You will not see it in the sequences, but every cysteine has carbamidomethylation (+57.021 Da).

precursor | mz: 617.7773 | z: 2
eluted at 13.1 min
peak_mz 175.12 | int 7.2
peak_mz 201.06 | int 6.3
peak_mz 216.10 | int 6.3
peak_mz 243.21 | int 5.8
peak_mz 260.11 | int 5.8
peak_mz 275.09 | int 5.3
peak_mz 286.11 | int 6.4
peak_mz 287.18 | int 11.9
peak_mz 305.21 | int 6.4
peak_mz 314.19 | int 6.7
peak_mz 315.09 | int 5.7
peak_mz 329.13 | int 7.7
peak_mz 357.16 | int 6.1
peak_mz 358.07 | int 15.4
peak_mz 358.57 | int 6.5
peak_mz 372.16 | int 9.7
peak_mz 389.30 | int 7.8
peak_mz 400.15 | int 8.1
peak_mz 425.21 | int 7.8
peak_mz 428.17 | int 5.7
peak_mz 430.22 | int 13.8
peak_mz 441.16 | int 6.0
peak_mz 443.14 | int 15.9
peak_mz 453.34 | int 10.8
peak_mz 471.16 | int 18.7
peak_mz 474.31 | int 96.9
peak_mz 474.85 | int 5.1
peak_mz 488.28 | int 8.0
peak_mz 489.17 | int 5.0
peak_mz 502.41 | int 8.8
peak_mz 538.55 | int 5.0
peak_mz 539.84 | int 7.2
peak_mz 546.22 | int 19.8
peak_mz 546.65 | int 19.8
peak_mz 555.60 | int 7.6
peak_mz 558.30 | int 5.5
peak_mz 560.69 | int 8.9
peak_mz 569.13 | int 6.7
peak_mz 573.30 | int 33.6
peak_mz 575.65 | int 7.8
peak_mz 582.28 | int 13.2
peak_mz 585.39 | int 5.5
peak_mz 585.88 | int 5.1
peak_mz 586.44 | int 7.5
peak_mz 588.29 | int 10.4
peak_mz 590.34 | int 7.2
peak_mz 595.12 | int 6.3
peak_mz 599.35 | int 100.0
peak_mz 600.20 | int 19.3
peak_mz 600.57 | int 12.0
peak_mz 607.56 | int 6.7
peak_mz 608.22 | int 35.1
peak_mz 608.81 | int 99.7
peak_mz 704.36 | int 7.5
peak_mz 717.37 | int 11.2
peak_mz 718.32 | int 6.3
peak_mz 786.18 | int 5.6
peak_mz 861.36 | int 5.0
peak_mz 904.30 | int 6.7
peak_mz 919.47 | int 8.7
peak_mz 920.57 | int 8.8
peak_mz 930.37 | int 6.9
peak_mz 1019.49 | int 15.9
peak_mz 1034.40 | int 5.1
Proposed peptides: {"NTDAEQDGVGTK": "90%"}
Molecular formula: C48H79N15O23
Precursor error: -5.9 ppm
Matched intensity: 23%
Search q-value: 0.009
From protein: Tubulin--tyrosine ligase-like protein 5 (AB1Y20_005480, A0AB34J4C9)
Taxon: Prymnesium parvum
Fragment assignments: 608.81 is prec-H2O²⁺; 1019.49 is y10; 443.14 is y5-H2O; 287.18 is y3-H2O; 560.69 is y11²⁺; 704.36 is y7; 930.37 is b9; 904.30 is y9; 314.19 is b3-NH3; 305.21 is y3; 216.10 is b2; 558.30 is y6-H2O

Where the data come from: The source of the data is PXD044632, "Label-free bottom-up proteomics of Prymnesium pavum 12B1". The sample originates from Prymnesium parvum. Sample details: strain: 12B1; material: lyophilized cell pellet; extract: tryptic peptides (urea/SDS lysate). Proteins were proteolysed with trypsin. MS/MS on Orbitrap Fusion, fragmentation by CID. MS2 resolution: low (0.5 m/z tolerance).